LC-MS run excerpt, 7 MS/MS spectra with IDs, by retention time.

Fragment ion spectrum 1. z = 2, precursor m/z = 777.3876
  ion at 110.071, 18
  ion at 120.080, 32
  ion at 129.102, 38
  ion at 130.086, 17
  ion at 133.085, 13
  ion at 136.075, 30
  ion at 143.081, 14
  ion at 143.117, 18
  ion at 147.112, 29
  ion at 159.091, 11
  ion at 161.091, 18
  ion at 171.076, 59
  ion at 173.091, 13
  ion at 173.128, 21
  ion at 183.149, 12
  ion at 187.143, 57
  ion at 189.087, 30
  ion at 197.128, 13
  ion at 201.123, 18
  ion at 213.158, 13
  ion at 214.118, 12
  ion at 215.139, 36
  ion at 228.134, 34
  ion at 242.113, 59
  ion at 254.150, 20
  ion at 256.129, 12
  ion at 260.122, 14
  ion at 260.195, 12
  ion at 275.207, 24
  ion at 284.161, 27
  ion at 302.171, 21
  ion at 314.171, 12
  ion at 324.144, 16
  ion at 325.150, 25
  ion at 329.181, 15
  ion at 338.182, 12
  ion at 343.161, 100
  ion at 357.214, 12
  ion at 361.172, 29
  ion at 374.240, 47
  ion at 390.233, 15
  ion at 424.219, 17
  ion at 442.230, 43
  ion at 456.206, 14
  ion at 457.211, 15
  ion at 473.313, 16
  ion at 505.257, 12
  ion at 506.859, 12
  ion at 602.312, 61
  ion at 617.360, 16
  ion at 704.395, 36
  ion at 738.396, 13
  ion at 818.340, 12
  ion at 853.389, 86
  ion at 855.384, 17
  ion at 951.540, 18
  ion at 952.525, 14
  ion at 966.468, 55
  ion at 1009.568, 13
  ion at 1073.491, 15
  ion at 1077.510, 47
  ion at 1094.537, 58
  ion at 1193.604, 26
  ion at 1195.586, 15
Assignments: 147.11 is y1 +K, 260.20 is y2 +L, 374.24 is y3 +N, 473.31 is y4 +V, 617.36 is y6 +GS, 704.40 is y7 +S, 853.39 is y8 +C[+45.9877], 966.47 is y9 +I, 1094.54 is y10 +Q, 1193.60 is y11 +V, 189.09 is b2 +ST, 260.12 is b3 +A, 361.17 is b4 +T, 129.10 is y1-H2O, 130.09 is y1-NH3, 357.21 is y3-NH3, 1077.51 is y10-NH3, 171.08 is b2-H2O, 242.11 is b3-H2O, 343.16 is b4-H2O, 442.23 is b5-H2O, 161.09 is a2, 173.09 is int. TA, 173.13 is int. TV-CO, 201.12 is int. TV, 214.12 is int. VN, 228.13 is int. VQ, 329.18 is int. TVQ
Rank 1: STATVQIC[+45.9877]SGSVNLK
Match confidence: very likely
Likely also present: TISIWHVLPDDKK/2 at m/z 776.43, with 215.14 is b2, 275.21 is y2, 302.17 is b3, 390.23 is y3, 505.26 is y4, 602.31 is y5, 738.40 is b6

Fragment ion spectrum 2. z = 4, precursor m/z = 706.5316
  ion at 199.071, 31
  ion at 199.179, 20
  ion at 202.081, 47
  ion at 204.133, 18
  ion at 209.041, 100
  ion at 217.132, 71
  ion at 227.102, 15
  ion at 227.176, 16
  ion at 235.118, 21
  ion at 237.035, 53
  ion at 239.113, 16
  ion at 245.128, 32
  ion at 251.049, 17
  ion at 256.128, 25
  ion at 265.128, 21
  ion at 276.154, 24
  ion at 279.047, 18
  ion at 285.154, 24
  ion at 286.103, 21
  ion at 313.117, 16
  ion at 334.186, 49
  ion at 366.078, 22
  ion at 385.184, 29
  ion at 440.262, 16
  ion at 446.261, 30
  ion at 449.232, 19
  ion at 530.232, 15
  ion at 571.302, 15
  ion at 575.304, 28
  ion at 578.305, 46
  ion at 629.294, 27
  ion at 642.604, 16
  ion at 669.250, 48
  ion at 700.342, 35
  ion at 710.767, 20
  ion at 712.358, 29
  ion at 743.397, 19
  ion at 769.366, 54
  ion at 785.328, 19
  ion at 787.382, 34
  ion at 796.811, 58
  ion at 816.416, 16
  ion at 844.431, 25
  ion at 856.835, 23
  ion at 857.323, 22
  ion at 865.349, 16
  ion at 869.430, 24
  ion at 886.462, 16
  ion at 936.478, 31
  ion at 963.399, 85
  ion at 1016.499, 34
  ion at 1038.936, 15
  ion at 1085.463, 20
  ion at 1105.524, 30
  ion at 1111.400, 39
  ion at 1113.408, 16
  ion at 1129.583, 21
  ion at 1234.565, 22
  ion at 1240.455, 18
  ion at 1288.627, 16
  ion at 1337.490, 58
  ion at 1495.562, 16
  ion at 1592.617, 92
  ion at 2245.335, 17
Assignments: 276.15 is y2 +EK, 446.26 is y4 +GL, 575.30 is y5 +E, 712.36 is y6 +H, 1111.40 is y9 +C[+45.9877]C[+45.9877]T, 1240.46 is y10 +E, 1337.49 is y11 +P, 669.25 is y11++, 1495.56 is y13 +GT, 1592.62 is y14 +P, 796.81 is y14++, 865.35 is y15++ +H, 963.40 is y17++ +PV, 642.60 is y17+++, 1085.46 is y19++ +PF, 237.04 is b2 +SC[+45.9877], 366.08 is b3 +E, 710.77 is y12-H2O++, 856.84 is y15-NH3++, 209.04 is a2, 202.08 is int. SN, 217.13 is int. PF-CO, 227.10 is int. PE, 235.12 is int. HP, 239.11 is int. TH, 245.13 is int. PF, 251.05 is int. C[+45.9877]T, 256.13 is int. PGT, 279.05 is int. C[+45.9877]E, 334.19 is int. PVH, 578.31 is int. PFPVH
Rank 1: SC[+45.9877]ESNSPFPVHPGTPEC[+45.9877]C[+45.9877]THEGLEK
Match confidence: very likely

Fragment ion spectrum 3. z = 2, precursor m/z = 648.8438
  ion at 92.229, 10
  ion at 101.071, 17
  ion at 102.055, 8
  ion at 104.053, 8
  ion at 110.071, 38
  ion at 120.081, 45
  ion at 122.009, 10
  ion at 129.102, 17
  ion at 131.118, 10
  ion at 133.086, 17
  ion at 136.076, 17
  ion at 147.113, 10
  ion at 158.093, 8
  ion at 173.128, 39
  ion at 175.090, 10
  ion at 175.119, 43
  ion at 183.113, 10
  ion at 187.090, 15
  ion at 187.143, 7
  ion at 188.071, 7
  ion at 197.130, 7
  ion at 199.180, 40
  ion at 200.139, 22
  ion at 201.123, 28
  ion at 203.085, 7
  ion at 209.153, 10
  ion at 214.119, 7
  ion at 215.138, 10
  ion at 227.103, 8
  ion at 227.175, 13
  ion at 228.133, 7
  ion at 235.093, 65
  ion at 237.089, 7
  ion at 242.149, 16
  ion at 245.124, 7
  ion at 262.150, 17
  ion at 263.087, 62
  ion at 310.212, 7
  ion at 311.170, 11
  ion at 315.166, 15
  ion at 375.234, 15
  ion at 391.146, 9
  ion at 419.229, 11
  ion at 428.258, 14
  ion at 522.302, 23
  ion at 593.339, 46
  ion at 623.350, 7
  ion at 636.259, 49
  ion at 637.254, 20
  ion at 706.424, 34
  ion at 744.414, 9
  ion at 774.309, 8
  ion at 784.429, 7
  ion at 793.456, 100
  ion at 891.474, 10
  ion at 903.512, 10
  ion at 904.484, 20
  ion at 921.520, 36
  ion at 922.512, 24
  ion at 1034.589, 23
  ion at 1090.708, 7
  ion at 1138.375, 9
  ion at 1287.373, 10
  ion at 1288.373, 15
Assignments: 175.12 is y1 +R, 262.15 is y2 +S, 375.23 is y3 +I, 522.30 is y4 +F, 593.34 is y5 +A, 706.42 is y6 +I, 793.46 is y7 +S, 921.52 is y8 +Q, 1034.59 is y9 +L, 263.09 is b2 +LC[+45.9877], 158.09 is y1-NH3, 245.12 is y2-NH3, 904.48 is y8-NH3, 235.09 is a2, 173.13 is int. SI-CO, 183.11 is int. SI-H2O, 201.12 is int. SI, 242.15 is int. LQ, 391.15 is int. C[+45.9877]LQ, 419.23 is int. SIAF, 101.07 is immonium Q, 120.08 is immonium F
Rank 1: LC[+45.9877]LQSIAFISR
Match confidence: very likely

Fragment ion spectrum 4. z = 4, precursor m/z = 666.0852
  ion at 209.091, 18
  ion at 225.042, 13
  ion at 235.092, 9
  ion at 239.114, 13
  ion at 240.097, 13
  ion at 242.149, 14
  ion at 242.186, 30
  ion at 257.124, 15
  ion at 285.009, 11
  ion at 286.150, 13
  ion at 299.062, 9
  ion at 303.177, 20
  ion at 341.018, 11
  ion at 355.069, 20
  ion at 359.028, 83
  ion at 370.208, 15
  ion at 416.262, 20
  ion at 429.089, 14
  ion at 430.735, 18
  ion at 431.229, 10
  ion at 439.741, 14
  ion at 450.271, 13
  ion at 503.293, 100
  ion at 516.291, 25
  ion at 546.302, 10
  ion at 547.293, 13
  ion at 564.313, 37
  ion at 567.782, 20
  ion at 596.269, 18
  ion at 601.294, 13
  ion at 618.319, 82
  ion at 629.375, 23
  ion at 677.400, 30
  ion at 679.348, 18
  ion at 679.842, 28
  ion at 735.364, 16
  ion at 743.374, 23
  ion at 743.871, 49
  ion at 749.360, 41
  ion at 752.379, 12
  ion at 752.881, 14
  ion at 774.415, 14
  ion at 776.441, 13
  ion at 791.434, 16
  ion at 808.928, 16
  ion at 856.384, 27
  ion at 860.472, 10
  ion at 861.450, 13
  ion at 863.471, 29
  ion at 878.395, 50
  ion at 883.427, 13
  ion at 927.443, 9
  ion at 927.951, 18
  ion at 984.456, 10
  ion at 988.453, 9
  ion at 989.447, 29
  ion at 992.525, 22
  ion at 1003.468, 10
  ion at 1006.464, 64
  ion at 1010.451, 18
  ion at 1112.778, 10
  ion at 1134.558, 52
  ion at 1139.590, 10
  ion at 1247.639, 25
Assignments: 303.18 is y2 +QR, 416.26 is y3 +L, 503.29 is y4 +S, 618.32 is y5 +D, 749.36 is y6 +M, 878.40 is y7 +E, 1006.46 is y8 +Q, 1134.56 is y9 +K, 567.78 is y9++, 1247.64 is y10 +L, 752.38 is y12++ +QQ, 808.93 is y13++ +L, 883.43 is y14++ +C[+45.9877], 286.15 is y2-NH3, 601.29 is y5-NH3, 988.45 is y8-H2O, 679.35 is y11-H2O++, 679.84 is y11-NH3++, 743.37 is y12-H2O++, 743.87 is y12-NH3++, 209.09 is b2-H2O, 450.27 is b4-H2O, 564.31 is b5-H2O, 677.40 is b6-H2O, 791.43 is b7-H2O, 439.74 is b8-H2O++, 242.15 is int. LQ, 242.19 is int. LK, 257.12 is int. QQ, 370.21 is int. LQQ, 752.88 is y12++ M+1
Rank 1: EPLKNLNSC[+45.9877]LQQLKQEMDSLQR
Match confidence: very likely

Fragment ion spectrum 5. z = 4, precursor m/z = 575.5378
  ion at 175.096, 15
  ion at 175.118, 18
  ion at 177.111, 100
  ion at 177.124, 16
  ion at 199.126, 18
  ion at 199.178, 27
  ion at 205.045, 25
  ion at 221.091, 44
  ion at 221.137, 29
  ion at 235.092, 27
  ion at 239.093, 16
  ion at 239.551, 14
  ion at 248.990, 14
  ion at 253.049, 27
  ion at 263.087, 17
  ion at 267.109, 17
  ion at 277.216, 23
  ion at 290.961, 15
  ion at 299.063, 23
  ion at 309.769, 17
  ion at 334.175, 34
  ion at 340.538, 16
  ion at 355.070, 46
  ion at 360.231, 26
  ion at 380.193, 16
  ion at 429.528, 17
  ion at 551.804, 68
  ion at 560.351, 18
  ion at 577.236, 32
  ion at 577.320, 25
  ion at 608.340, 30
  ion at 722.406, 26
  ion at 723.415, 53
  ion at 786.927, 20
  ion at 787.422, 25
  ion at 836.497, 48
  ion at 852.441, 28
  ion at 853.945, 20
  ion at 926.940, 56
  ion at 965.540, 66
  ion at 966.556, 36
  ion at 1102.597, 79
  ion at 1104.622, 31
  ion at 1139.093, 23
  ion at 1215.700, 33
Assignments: 175.12 is y1 +R, 360.23 is y3 +GK, 560.35 is y5 +TV, 723.42 is y6 +Y, 836.50 is y7 +I, 965.54 is y8 +E, 1102.60 is y9 +H, 551.80 is y9++, 608.34 is y10++ +I, 722.41 is y12++ +DL, 786.93 is y13++ +E, 852.44 is y14++ +M, 926.94 is y15++ +C[+45.9877], 221.09 is b2 +YG, 334.18 is b3 +I, 235.09 is int. IC[+45.9877]-CO, 263.09 is int. IC[+45.9877], 267.11 is int. HE, 380.19 is int. IHE, 787.42 is y13++ M+1
Rank 1: YGIIC[+45.9877]MEDLIHEIYTVGKR
Match confidence: very likely

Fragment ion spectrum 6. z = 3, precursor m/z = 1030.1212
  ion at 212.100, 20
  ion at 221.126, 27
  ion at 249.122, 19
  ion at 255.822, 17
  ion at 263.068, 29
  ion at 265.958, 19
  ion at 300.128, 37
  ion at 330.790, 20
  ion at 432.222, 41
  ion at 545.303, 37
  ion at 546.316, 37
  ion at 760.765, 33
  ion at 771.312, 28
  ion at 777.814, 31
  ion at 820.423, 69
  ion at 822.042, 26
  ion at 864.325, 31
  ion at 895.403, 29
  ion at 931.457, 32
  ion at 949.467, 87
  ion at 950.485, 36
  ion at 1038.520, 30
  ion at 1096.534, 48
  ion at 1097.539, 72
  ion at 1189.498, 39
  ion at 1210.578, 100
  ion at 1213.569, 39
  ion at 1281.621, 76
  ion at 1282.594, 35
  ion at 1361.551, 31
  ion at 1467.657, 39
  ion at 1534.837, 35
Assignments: 432.22 is y3 +QER, 545.30 is y4 +L, 820.42 is y6 +QF, 949.47 is y7 +E, 1096.53 is y8 +F, 1210.58 is y9 +N, 1281.62 is y10 +A, 1467.66 is y12 +DA, 249.12 is b2 +FT, 864.33 is b7, 1189.50 is b10 +PVE, 1361.55 is b12 +DG, 931.46 is y7-H2O, 221.13 is a2, 263.07 is int. M[+15.9949]D
Rank 1: FTLDC[+45.9877]THPVEDGIM[+15.9949]DAANFEQFLQER
Match confidence: very likely

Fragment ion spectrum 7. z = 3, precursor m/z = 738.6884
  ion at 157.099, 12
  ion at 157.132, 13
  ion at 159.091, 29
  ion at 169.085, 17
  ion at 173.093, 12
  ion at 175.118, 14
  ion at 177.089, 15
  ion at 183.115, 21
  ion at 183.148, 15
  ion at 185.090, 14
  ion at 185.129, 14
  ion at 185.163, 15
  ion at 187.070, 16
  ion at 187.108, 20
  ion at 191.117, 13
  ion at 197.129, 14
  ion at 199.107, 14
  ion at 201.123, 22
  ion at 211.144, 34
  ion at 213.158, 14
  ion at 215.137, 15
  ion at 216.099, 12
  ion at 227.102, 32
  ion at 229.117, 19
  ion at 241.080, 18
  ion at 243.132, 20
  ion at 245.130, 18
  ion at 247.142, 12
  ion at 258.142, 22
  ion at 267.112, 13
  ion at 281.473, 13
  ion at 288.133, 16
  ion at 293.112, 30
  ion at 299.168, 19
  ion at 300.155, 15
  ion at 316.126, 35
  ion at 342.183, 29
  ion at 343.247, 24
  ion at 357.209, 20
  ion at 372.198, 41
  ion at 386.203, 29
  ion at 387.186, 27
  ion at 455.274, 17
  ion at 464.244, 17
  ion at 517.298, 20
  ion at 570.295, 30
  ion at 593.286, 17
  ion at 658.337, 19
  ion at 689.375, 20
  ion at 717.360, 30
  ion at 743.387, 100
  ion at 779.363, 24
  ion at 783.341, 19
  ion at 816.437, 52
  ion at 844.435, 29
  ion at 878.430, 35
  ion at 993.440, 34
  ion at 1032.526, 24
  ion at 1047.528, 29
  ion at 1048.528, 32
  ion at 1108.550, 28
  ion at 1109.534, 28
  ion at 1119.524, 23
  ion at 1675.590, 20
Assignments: 517.30 is y4, 743.39 is y6 +PE, 372.20 is y6++, 844.44 is y7 +T, 993.44 is y8 +C[+45.9877], 245.13 is b2 +FP, 717.36 is b6, 816.44 is b7 +V, 1108.55 is b9 +YE, 258.14 is y2-H2O, 386.20 is y3-H2O, 387.19 is y3-NH3, 342.18 is int. PLM, 570.30 is int. PLMLD
Rank 1: FPLMLDVYELC[+45.9877]TPELQEK
Match confidence: very likely

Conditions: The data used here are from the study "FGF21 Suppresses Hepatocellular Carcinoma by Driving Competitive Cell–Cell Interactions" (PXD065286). Organism: Canis lupus familiaris. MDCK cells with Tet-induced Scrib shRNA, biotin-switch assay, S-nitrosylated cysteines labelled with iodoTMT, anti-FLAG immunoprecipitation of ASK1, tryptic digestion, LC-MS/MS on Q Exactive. Sample details: strain: MDCK; material: cells; genotype: FLAG-tagged ASK1 stable expression with tetracycline-inducible Scrib shRNA; extract: biotin switch, anti-FLAG immunoprecipitation of ASK1, trypsin digest. Digestion enzyme: trypsin. The experiment used Q Exactive as its mass spectrometer.